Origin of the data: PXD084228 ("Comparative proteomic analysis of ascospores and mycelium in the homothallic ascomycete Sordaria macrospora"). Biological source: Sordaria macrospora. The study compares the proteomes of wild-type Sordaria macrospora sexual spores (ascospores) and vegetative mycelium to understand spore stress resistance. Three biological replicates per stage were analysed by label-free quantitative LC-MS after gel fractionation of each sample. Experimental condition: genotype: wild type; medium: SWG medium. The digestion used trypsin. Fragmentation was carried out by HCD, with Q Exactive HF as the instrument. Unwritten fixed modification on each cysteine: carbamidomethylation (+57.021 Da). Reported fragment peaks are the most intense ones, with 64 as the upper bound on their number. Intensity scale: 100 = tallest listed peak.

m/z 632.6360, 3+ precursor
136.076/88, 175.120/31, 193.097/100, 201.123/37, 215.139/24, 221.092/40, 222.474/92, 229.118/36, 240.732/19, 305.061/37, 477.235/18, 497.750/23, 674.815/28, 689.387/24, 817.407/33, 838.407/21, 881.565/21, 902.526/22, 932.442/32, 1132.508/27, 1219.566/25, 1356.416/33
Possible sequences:
1) GYVEVESSLDQEEQKR: probable
Error: -2.5 ppm | Bond coverage: 5 of 15 | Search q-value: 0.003 | Organism: Sordaria macrospora | Observed mass: 1894.886 Da
Peak identities:
175.12  y1+
817.41  y6+
932.44  y7+
674.82  y11++
838.41  y14++
221.09  b2+
193.10  a2+
201.12  int(SL)
229.12  int(VE)
136.08  imm Y